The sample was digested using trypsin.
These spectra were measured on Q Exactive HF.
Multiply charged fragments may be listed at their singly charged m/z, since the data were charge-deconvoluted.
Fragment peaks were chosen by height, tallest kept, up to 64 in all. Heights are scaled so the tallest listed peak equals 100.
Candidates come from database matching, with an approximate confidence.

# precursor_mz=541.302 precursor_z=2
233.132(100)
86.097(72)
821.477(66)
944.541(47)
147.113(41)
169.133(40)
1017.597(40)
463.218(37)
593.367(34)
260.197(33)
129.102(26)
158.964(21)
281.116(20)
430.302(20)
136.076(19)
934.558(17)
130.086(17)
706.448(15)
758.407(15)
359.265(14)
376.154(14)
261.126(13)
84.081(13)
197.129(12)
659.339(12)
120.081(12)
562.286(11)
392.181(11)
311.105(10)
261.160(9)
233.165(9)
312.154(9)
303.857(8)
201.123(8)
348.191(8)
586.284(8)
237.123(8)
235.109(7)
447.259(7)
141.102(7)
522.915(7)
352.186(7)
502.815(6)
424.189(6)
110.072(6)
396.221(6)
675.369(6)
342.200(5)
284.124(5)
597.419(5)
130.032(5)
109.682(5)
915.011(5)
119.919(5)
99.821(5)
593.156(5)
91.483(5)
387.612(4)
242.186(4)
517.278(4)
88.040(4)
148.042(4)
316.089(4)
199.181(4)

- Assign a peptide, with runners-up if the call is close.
  M[Oxidation]LDLYAVLK (0.99)

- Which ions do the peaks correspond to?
  84.081 [Imm-K-NH3]; 86.097 [Imm-L/I]; 88.040 [Imm-D]; 129.102 [y1-H2O]; 130.086 [y1-NH3]; 136.076 [Imm-Y]; 147.113 [y1]; 197.129 [b2-CH4SO]; 233.132 [a2]; 235.109 [internal YA]; 242.186 [y2-H2O]; 260.197 [y2]; 261.126 [b2]; 312.154 [b3-CH4SO]; 342.200 [internal LDL]; 348.191 [internal LYA]; 359.265 [y3]; 376.154 [b3]; 392.181 [internal DLY]; 430.302 [y4]; 447.259 [internal LYAV]; 463.218 [internal DLYA]; 593.367 [y5]; 659.339 [b6-CH4SO]; 706.448 [y6]; 758.407 [b7-CH4SO]; 821.477 [y7]; 934.558 [y8]

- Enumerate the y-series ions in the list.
  y1, y2, y3, y4, y5, y6, y7 and y8.